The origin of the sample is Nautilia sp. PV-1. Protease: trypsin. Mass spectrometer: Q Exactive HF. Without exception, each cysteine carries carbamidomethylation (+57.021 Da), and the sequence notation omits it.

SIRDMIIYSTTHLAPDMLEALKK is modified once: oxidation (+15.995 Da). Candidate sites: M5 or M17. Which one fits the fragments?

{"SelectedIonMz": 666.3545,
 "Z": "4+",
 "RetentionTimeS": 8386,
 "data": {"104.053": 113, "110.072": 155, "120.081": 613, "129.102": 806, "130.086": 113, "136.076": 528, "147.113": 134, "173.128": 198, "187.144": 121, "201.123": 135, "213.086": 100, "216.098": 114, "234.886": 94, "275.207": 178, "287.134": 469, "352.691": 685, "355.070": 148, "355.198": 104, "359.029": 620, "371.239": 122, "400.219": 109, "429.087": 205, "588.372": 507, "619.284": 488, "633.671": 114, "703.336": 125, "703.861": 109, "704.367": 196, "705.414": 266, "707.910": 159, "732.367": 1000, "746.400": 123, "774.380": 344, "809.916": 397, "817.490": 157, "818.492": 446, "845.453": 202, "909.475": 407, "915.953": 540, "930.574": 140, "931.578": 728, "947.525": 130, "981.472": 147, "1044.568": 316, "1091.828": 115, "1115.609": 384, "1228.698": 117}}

Site assignment: M5 (SIRDM(ox)IIYSTTHLAPDMLEALKK). What is seen for b5 at 619.284, b6 at 732.367 and b16++ at 915.953 fits M5 and does not fit M17.

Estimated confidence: near certain, 99%
Marked peaks:
732.367 b6
129.102 y1-H2O
915.953 b16++
136.076 imm(Y)
588.372 y5
619.284 b5
909.475 y16++
809.916 b14++
1115.609 y10
1044.568 y9
845.453 b7
173.128 a2
275.207 y2
110.072 imm(H)
981.472 b17++
201.123 b2
147.113 y1
947.525 y8
1228.698 y11
104.053 imm(M)
130.086 y1-NH3
213.086 int. PD